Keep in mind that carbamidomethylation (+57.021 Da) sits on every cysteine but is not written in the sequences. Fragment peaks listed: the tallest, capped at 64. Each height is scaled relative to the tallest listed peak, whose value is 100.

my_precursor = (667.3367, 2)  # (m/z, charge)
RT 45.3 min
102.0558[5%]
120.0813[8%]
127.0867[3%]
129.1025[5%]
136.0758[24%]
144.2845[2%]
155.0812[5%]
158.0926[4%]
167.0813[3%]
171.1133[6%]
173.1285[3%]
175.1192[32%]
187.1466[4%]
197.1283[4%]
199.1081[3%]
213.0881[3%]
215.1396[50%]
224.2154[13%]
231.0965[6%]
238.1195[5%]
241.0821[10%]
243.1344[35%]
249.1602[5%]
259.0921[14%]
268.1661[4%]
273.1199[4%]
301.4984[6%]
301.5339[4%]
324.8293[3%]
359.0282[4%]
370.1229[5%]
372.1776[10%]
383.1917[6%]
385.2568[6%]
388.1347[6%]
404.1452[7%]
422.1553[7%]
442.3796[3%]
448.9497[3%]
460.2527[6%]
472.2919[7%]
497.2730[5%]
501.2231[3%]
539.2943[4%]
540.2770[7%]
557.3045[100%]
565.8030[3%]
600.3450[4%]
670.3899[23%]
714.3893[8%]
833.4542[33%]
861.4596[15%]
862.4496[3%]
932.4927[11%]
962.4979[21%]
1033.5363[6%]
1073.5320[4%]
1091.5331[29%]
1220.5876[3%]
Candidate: LEEEYLPGLDR [high]
Modifications: none | Molecular formula: C59H92N14O21 | Precursor mass error: +2.0 ppm | Intensity explained: 76% | Cleavages seen: 8 of 10 | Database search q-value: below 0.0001 | Source protein: 3-methyl-2-oxobutanoate dehydrogenase (2-methylpropanoyl-transferring) (OGH68_18970, A0ABY6I8M9) | Protein positions: 305-315 | Protein's organism: Streptomyces peucetius | Order not fixed by the main ion series: G8-D10
Fragment assignments: 102.0558 = immonium E | 127.0867 = internal-PG-CO | 136.0758 = immonium Y | 155.0812 = internal-PG | 158.0926 = y1-NH3 | 171.1133 = internal-GL | 175.1192 = y1 | 215.1396 = a2 | 231.0965 = internal-EE-CO | 241.0821 = internal-EE-H2O | 243.1344 = b2 | 259.0921 = internal-EE | 268.1661 = internal-LPG | 273.1199 = y2-NH3 | 370.1229 = internal-EEE-H2O | 372.1776 = b3 | 383.1917 = internal-PGLD | 388.1347 = internal-EEE | 404.1452 = internal-EEY-H2O | 422.1553 = internal-EEY | 460.2527 = y4 | 501.2231 = b4 | 539.2943 = y5-H2O | 540.2770 = y5-NH3 | 557.3045 = y5 | 670.3899 = y6 | 833.4542 = y7 | 962.4979 = y8 | 1073.5320 = y9-H2O | 1091.5331 = y9 | 1220.5876 = y10
Another precursor seems to contribute: FGPTAFNQSPLR, 2+, precursor 667.85. Ions: 385.2568 = y3 | 472.2919 = y4 | 600.3450 = y5 | 714.3893 = y6 | 861.4596 = y7 | 932.4927 = y8

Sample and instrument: This one is from Streptomyces peucetius subsp. caesius. Peptides were produced with trypsin as the protease. Data were collected with HCD fragmentation on Q Exactive HF.